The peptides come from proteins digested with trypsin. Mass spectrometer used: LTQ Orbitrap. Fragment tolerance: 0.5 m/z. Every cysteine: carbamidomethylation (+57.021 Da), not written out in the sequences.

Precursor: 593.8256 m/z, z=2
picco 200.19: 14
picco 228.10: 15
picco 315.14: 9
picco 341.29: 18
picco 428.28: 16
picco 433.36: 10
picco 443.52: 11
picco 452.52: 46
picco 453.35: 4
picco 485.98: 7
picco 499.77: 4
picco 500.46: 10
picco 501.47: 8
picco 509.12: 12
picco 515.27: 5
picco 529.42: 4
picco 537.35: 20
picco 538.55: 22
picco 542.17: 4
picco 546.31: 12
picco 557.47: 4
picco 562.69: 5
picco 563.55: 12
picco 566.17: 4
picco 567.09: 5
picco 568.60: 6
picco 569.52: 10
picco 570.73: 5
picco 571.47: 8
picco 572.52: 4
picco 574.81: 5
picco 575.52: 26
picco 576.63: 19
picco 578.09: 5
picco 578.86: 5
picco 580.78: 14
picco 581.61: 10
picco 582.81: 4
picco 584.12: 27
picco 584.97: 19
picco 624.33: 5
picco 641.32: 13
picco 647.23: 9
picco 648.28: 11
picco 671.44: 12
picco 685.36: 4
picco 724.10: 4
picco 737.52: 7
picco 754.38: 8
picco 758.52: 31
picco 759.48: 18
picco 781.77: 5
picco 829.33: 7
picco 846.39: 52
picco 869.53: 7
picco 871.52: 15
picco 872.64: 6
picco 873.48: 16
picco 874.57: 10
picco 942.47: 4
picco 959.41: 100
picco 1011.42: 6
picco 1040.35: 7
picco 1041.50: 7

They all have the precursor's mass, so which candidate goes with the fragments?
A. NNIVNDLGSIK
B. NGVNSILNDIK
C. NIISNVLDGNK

C = NIISNVLDGNK.

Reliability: 0.99
Interpreted peaks: y9 959.41; y8 846.39; b3 341.29; b4 428.28; b2 228.10; a2 200.19; b6 641.32; y5 546.31; b7 754.38; b7-NH3 737.52; b8 869.53; y8-NH3 829.33; b6-NH3 624.33; b5 542.17; y9-NH3 942.47